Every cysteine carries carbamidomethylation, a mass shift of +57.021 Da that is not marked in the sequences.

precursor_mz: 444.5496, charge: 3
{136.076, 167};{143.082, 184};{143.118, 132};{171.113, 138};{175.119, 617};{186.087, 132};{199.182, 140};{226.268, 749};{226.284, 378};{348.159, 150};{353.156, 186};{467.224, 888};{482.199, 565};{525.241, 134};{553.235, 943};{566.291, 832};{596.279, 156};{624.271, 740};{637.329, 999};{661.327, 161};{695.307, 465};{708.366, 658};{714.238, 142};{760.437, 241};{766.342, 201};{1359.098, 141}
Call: HGSAEAAAAVYER (prob. 0.99)
Formula: C56H86N18O20
Calculated mass: 1330.6266 Da
Precursor mass error: +0.3 ppm
Bond coverage: 8 of 12
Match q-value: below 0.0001
Protein: Suppressor of forked domain-containing protein (CHLRE_16g670300v5, A0A2K3CUA0)
Assignments:
136.076	immonium Y
143.082	internal AA
143.118	internal AV-28
171.113	internal AV
175.119	y1
348.159	b8(2+)
353.156	b4
467.224	y3
482.199	b5
525.241	a6
553.235	b6
566.291	y4
596.279	a7
624.271	b7
637.329	y5
695.307	b8
708.366	y6
766.342	b9

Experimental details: Species in the dataset: Synechocystis sp. PCC 6803 and Chlamydomonas reinhardtii. Conditions of this sample: extract: co-immunoprecipitation eluate, in-gel trypsin digest. The protein sample was treated with trypsin for digestion. The experiment used HCD for fragmentation.